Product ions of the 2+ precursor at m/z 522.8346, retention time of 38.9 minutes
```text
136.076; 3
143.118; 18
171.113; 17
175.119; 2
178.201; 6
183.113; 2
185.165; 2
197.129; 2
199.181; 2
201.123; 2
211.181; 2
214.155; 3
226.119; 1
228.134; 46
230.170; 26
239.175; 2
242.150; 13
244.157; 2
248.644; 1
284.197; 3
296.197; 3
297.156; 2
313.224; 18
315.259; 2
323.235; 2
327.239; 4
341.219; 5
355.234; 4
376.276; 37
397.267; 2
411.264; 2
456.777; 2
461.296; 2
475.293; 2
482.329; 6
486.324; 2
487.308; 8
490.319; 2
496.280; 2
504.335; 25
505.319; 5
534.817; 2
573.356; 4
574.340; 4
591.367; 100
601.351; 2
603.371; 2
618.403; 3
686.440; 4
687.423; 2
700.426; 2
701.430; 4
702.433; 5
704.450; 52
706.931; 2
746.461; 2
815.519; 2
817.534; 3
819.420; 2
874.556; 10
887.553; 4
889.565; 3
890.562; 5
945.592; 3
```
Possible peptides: {"VAGLLSQK(+229.16)": 0.99}
Mods: a TMT 6/10/11-plex tag on K8 | Chemical formula: C44[13C]4H86N11[15N]O13 | Precursor error: +0.4 ppm | Share of listed intensity explained: 79% | Backbone bonds with an ion: 7 of 7 | Taxon: Mus musculus | Order not shown by the fragments: none
Peak labels:
a2	143.118
b2	171.113
int. LS-18	183.113
int. LS	201.123
b3	228.134
cleaved tag	230.170
int. AGL	242.150
int. GLL	284.197
a4	313.224
b4	341.219
int. AGLL	355.234
y1	376.276
y2-18	486.324
y2-17	487.308
y2	504.335
y3-18	573.356
y3-17	574.340
y3	591.367
y4-18	686.440
y4-17	687.423
y4	704.450
y5	817.534
y6	874.556
y7	945.592

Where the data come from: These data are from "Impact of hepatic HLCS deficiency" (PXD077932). Material from Mus musculus was analysed. Sample conditions: run type: fraction series; material: liver; genotype: Hlcs floxed; time: 24 h fasted; tmt mix: eGFP-injected control and iCre-injected Hlcs liver knockout; fraction: 5. The proteins underwent trypsin digestion. How were the spectra acquired? On Orbitrap Fusion Lumos, using HCD.